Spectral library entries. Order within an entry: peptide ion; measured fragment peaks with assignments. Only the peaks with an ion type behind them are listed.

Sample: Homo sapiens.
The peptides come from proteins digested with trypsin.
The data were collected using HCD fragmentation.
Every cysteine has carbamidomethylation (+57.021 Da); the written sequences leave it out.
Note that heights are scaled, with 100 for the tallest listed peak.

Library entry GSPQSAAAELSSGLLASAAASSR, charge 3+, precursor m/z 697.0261
159.077 4 int(SA)
175.120 8 y1
226.119 20 int(PQ)
262.152 6 y2
349.184 11 y3
370.173 5 b4
420.221 37 y4
491.259 44 y5
510.233 6 b6-H2O
528.243 10 b6
562.297 40 y6
581.270 8 b7-H2O
599.281 9 b7
631.319 5 y7-H2O
649.329 87 y7
670.318 6 b8
702.356 8 y8-H2O
720.366 100 y8
781.351 5 b9-H2O
799.361 9 b9
815.440 5 y9-H2O
833.451 39 y9
912.446 7 b10
946.536 7 y10
981.467 5 b11-H2O
999.478 9 b11
1003.558 7 y11
1090.589 6 y12
1125.521 8 b13-H2O
1143.532 10 b13
1238.606 5 b14-H2O
1256.616 13 b14
ID confidence: very strong, 99%